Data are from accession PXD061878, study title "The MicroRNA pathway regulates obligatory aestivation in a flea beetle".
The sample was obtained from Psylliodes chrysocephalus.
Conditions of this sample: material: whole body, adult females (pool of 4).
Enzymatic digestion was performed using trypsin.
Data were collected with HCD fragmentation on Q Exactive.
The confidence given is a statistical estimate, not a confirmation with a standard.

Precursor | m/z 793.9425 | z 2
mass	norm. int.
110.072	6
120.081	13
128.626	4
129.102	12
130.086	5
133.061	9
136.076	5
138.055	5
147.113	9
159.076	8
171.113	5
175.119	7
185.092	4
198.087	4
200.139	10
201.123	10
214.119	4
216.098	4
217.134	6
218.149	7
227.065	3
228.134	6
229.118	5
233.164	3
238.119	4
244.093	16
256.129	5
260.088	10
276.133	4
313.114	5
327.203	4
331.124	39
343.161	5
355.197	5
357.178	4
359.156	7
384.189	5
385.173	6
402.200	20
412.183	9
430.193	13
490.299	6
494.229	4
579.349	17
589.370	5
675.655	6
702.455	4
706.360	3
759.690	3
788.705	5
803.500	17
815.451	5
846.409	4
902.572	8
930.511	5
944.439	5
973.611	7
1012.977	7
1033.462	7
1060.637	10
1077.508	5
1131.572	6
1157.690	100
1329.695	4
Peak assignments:
  175.119 y1
  490.299 y4
  589.370 y5
  702.455 y6
  803.500 y7
  902.572 y8
  973.611 y9
  1060.637 y10
  1157.690 y11
  579.349 y11^2
  159.076 b2
  216.098 b3
  331.124 b4
  430.193 b5
  198.087 b3-18
  313.114 b4-18
  412.183 b5-18
  402.200 a5
  171.113 internal AV
  185.092 internal PS
  201.123 internal VT
  238.119 internal PSA-18
  256.129 internal PSA
  260.088 internal SGD
  355.197 internal VPSA
  359.156 internal SGDV
Call: ASGDVPSAVTLVTTIR 99%
Modifications: none
Error: +1.8 ppm
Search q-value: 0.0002
Taxon: Psylliodes chrysocephalus
Observed mass: 1585.870 Da
Residues whose order the peaks leave open: A1-S2, T13-I15